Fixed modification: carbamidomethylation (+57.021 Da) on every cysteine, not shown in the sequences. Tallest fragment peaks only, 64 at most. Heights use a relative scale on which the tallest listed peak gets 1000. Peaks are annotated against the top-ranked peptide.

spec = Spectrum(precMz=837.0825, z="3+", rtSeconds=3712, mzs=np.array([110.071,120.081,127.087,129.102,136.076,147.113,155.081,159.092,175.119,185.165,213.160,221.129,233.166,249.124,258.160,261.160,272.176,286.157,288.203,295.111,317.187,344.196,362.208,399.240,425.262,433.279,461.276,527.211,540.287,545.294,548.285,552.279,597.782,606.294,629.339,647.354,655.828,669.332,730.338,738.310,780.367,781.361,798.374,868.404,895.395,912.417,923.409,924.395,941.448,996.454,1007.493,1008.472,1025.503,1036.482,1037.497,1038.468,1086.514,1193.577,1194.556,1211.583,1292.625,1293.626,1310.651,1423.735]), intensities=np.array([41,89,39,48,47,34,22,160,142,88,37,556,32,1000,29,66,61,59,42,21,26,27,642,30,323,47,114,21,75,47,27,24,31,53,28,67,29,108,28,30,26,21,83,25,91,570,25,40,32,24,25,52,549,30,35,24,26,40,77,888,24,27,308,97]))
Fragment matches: 110.071 [immonium H], 120.081 [immonium F], 129.102 [y1-H2O], 147.113 [y1], 249.124 [a2], 655.828 [b12(2+)], 730.338 [y6], 941.448 [b8], 1037.497 [b9-NH3], 1086.514 [y9], 1293.626 [b12-NH3], 1310.651 [b12], 1423.735 [b13]
Candidate sequences:
1. EFASHLQQLQGALNELTEEHSK, 60%
Precursor neutral mass: 2508.226 Da
Another precursor seems to contribute: TFLVWINEEDHLR (2+, m/z 836.43): 175.119 [y1], 288.203 [y2], 362.208 [b3], 425.262 [y3], 461.276 [b4], 540.287 [y4], 647.354 [b5], 669.332 [y5], 798.374 [y6], 912.417 [y7], 1025.503 [y8], 1211.583 [y9]

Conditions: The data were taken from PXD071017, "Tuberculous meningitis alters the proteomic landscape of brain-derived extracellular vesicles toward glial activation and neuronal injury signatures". The sample comes from Oryctolagus cuniculus. Sample details: material: brain-derived extracellular vesicles. Enzyme: trypsin. Instrument: Orbitrap Exploris 240.